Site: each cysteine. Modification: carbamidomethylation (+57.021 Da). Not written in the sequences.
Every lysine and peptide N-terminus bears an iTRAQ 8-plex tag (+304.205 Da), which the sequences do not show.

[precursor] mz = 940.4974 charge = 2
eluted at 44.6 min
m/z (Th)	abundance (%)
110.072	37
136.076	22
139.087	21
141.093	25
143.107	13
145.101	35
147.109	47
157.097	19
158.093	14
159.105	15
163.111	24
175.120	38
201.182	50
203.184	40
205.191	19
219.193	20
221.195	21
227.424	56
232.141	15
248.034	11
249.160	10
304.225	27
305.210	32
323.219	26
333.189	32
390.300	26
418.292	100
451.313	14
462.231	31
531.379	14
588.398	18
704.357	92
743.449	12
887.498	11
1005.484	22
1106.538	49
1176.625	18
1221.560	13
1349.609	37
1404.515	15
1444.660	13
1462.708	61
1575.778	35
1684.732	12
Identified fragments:
b1: 418.292
y6: 704.357
y14: 1462.708
y10: 1106.538
y1: 175.120
y13: 1349.609
whole tag: 305.210
y3: 333.189
y4: 462.231
a1: 390.300
y9: 1005.484
b3: 588.398
b9: 1176.625
y2: 232.141
y1-NH3: 158.093
b2: 531.379
y11: 1221.560
Likeliest peptide: ILGADTSVDLEETGR
Confidence in the match: very high, 99%
Mods: only the fixed ones
Error: -2.1 ppm
Observed mass: 1878.980 Da

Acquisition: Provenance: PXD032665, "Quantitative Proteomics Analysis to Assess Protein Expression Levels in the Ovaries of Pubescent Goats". The sample was obtained from Capra hircus. Experimental condition: strain: Anhui white goat; material: ovary; itraq mix: prepubertal and pubertal ovaries. The proteins were cleaved with trypsin. Recorded on Q Exactive HF.